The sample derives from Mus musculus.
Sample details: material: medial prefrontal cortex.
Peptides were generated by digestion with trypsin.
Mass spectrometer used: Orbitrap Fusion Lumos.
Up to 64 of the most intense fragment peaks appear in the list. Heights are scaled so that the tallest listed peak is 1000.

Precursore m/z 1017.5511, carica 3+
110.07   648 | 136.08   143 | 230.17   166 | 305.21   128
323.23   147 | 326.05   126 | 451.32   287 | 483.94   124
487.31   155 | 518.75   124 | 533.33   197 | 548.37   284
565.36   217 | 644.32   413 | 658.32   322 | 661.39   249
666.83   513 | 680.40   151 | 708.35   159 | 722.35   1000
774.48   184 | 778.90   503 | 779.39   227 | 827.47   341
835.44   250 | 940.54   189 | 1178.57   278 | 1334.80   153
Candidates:
  (+304.21)-IDQLEC(+57.02)DHQLIQEALIFDNK(+304.21), firm, 99%
Modified residues: a TMTpro tag on the N-terminus, carbamidomethylation on C6 and a TMTpro tag on K20
Formula: C122[13C]14H218N30[15N]4O42S
Monoisotopic mass: 3049.6040 Da
Error: +9.0 ppm
Matched intensity: 63%
Bond coverage: 13 of 19
From protein: Alpha-actinin-1 (Actn1, Q7TPR4)
Residues: 685-704
Neutral mass: 3049.631 Da
Matched peaks: 110.07 [Imm-H], 451.32 [y1], 533.33 [b2], 565.36 [y2], 658.32 [b8++], 661.39 [b3], 680.40 [y3], 722.35 [b9++], 774.48 [b4], 778.90 [b10++], 827.47 [y4], 835.44 [b11++], 940.54 [y5], 1178.57 [b7]